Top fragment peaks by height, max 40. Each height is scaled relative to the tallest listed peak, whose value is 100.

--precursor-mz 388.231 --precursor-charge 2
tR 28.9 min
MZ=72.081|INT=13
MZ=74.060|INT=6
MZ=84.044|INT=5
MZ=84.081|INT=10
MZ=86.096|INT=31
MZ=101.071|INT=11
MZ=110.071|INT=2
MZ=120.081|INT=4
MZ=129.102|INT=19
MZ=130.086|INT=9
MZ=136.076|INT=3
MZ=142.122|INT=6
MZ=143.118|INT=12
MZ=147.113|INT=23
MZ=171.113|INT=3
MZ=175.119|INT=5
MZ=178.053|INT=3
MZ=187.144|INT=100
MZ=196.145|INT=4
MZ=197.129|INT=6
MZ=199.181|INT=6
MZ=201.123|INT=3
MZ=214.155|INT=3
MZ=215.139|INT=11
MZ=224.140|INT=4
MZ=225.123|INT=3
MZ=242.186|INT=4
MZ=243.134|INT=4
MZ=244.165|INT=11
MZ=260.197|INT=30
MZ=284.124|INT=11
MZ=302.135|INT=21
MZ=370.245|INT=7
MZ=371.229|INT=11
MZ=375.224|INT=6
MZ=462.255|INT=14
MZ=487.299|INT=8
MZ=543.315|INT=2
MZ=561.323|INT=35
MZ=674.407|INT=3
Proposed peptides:
  TIVSDLK | 99%
Modifications: none
Theoretical neutral mass: 774.4487 Da
Explained intensity: 75%
Protein: Pre-mRNA processing factor PRP3 (TGME49_219790, S8EQT4)
Residues: 246-252
Neutral mass: 774.447 Da
Ion assignments: {"72.081": "immonium V", "74.060": "a1", "84.081": "immonium K-NH3", "86.096": "immonium L/I", "129.102": "y1-H2O", "130.086": "y1-NH3", "147.113": "y1", "187.144": "a2", "197.129": "b2-H2O", "215.139": "b2", "242.186": "y2-H2O", "260.197": "y2", "284.124": "VSD-H2O internal", "302.135": "VSD internal", "375.224": "y3", "462.255": "y4", "543.315": "y5-H2O", "561.323": "y5", "674.407": "y6"}

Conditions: The sample originates from Toxoplasma gondii ME49. The study asks how formin 1 (FRM1) in Toxoplasma gondii is positioned at the parasite apex and regulated during the switch from intracellular replication to motility. Proteins bound to beads, likely co-purifying with FRM1, were identified by mass spectrometry; this revealed a complex with a protein methyltransferase. Sample details: strain: ME49; extract: in-gel tryptic digest. Digestion was done with trypsin. Instrument used: Orbitrap Eclipse.